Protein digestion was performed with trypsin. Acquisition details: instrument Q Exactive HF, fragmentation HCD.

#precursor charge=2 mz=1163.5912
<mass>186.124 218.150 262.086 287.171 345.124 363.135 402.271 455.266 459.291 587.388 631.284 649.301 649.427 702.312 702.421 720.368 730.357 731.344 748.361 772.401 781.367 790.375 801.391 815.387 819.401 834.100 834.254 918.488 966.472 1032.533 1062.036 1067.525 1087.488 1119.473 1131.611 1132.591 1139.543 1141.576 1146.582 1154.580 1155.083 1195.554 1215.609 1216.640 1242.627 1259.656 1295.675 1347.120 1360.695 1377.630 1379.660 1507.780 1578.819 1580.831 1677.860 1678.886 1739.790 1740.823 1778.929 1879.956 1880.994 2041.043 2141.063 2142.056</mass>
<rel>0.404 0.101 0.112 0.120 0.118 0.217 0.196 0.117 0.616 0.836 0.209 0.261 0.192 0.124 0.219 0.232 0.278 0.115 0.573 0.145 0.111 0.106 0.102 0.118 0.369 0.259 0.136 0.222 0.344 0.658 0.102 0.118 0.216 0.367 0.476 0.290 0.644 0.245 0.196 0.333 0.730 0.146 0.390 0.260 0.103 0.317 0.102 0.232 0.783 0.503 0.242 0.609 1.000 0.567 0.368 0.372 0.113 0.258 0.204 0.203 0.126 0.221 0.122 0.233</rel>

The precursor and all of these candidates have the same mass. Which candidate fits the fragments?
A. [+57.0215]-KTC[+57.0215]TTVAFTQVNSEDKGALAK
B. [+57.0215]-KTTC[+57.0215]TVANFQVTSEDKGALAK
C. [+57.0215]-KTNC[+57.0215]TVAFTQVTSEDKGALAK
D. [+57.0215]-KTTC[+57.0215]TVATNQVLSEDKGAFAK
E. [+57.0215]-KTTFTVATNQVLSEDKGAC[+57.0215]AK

Pick A, [+57.0215]-KTC[+57.0215]TTVAFTQVNSEDKGALAK.

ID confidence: 0.85
Matched peaks: y15 1578.819, y6 587.388, y13 1360.695, precursor-NH3++ 1155.083, y10 1032.533, y5 459.291, y14 1507.780, b6 748.361, y11 1131.611, b1 186.124, b7 819.401, y16 1677.860, b8 966.472, precursor-H2O++ 1154.580, y12 1259.656, b6-H2O 730.357, b5 649.301, y20 13C 2142.056, a6 720.368, y9 918.488, y7 702.421, internal TC[+57.0215]T 363.135, b5-H2O 631.284, y17 1778.929, y18 1879.956, y4 402.271, y20 2141.063, b2 287.171, internal TC[+57.0215]T-H2O 345.124, b9 1067.525, b6-NH3 731.344, b15 1739.790, internal TC[+57.0215] 262.086, y12-NH3 1242.627, b7-H2O 801.391, y20-H2O++ 1062.036, y2 218.150